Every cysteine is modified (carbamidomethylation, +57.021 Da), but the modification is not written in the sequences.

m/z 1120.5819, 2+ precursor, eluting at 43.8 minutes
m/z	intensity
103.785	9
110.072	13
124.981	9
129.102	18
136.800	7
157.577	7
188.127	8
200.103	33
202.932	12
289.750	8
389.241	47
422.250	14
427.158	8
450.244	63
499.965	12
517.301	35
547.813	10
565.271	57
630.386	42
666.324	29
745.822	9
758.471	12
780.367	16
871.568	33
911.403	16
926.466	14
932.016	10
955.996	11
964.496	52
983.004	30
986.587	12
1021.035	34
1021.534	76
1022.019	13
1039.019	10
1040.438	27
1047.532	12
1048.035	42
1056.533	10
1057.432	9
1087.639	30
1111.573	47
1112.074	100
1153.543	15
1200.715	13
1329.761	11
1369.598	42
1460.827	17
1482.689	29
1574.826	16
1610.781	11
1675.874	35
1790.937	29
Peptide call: AQLHDTNMELTDLKLQLEK [very high, 99%]
PTMs: none
Formula: C96H162N26O33S
Calculated monoisotopic mass: 2239.1518 Da
Share of listed intensity explained: 86%
Cleavages seen: 17 of 18
Residues the ladder does not order: A1-Q2
Peak assignments: 389.241 (y3 +LEK), 517.301 (y4 +Q), 630.386 (y5 +L), 758.471 (y6 +K), 871.568 (y7 +L), 986.587 (y8 +D), 1087.639 (y9 +T), 1200.715 (y10 +L), 1329.761 (y11 +E), 1460.827 (y12 +M), 1574.826 (y13 +N), 1675.874 (y14 +T), 1790.937 (y15 +D), 964.496 (y16^2 +H), 1021.035 (y17^2 +L), 200.103 (b2 +AQ), 450.244 (b4 +LH), 565.271 (b5 +D), 666.324 (b6 +T), 780.367 (b7 +N), 911.403 (b8 +M), 1040.438 (b9 +E), 1153.543 (b10 +L), 1369.598 (b12 +TD), 1482.689 (b13 +L), 1610.781 (b14 +K), 926.466 (b16^2 +LQ), 983.004 (b17^2 +L), 1047.532 (b18^2 +E), 129.102 (y1-18), 955.996 (y16-17^2), 1039.019 (b18-17^2), 422.250 (a4), 1111.573 (prec-18^2), 1112.074 (prec-17^2), 110.072 (imm(H)), 1021.534 (y17^2 iso1)

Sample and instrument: The sample derives from Homo sapiens. Protease: trypsin. Frag. method: HCD.